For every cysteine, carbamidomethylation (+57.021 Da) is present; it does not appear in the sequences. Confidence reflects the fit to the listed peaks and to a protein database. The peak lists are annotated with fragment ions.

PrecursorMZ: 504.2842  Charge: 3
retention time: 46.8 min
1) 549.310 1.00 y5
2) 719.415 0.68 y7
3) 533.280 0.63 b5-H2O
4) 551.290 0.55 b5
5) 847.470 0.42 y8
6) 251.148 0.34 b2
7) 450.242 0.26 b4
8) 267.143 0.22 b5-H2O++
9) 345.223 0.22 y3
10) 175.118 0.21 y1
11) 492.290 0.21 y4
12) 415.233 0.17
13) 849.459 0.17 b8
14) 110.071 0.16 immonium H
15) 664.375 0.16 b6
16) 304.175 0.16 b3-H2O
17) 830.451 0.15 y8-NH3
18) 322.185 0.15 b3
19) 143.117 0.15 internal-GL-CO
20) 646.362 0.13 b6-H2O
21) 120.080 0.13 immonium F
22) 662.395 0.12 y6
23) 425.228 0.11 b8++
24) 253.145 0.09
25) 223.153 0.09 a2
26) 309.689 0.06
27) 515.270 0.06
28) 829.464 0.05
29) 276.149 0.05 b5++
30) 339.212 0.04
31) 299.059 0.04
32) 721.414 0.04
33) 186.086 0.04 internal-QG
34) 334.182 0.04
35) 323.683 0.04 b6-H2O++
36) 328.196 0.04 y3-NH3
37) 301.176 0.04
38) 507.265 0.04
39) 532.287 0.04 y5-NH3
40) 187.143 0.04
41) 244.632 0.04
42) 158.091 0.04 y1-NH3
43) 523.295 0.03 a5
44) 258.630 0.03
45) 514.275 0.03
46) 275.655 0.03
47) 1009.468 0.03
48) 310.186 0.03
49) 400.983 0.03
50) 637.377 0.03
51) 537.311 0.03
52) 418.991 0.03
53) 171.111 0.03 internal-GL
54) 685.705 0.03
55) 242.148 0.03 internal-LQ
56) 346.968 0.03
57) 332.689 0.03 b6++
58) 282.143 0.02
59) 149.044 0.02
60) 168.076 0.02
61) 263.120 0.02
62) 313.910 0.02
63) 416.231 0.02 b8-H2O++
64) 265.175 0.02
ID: HLAQTLQGLGFGIR
Assignment confidence: secure
PTMs: none
Monoisotopic mass: 1509.8416 Da
Share of listed intensity explained: 85%
Protein: Kinesin-like protein KIF25 (KIF25, Q9UIL4)
Residues the ladder does not order: H1-L2, G12-I13

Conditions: Species: Homo sapiens. Enzyme used for proteolysis: trypsin. Fragmentation = HCD.